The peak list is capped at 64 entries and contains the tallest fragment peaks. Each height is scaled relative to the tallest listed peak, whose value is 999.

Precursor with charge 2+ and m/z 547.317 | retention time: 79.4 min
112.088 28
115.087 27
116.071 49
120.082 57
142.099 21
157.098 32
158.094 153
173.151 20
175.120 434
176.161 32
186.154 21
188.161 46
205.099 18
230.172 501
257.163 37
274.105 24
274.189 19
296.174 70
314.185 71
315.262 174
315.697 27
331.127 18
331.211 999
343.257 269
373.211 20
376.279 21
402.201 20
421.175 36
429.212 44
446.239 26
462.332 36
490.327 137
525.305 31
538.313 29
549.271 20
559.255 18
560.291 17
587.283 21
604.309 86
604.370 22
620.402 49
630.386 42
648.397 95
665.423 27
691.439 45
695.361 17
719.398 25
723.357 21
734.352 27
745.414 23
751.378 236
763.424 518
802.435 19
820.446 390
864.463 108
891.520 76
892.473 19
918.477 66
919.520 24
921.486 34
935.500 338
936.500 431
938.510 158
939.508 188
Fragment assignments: R-NH3 immonium 112.088 | F immonium 120.082 | internal GV 157.098 | y1-NH3 158.094 | y1 175.120 | internal FG 205.099 | whole tag 230.172 | y2-NH3 257.163 | internal GTD 274.105 | y2 274.189 | y3-NH3 314.185 | a1 315.262 | internal GTDG 331.127 | y3 331.211 | b1 343.257 | internal FGTD 421.175 | y4-NH3 429.212 | y4 446.239 | a2 462.332 | b2 490.327 | parent-H2O²⁺ 538.313 | y6-NH3 587.283 | y6 604.309 | a4 620.402 | b4-H2O 630.386 | b4 648.397 | y7-NH3 734.352 | b5-H2O 745.414 | y7 751.378 | b5 763.424 | b6-H2O 802.435 | b6 820.446 | a7 891.520 | b7 919.520
Call: (+229.16)-LFGTDGVR (confidence 99%)
Elemental formula: C46[13C]4H81N12[15N]O14
Calculated mass: 1092.6130 Da
Explained intensity: 71%
Observed mass: 1092.619 Da
Order not shown by the fragments: G3-T4

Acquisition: Sampled organism(s): Desulfitobacterium hafniense DCB-2. The sample: strain: DCB-2; material: cells; extract: OFF-Gel peptide fraction; fraction: 07. Enzyme used for proteolysis: trypsin. Fragmentation by HCD; spectra measured on Orbitrap Fusion Lumos.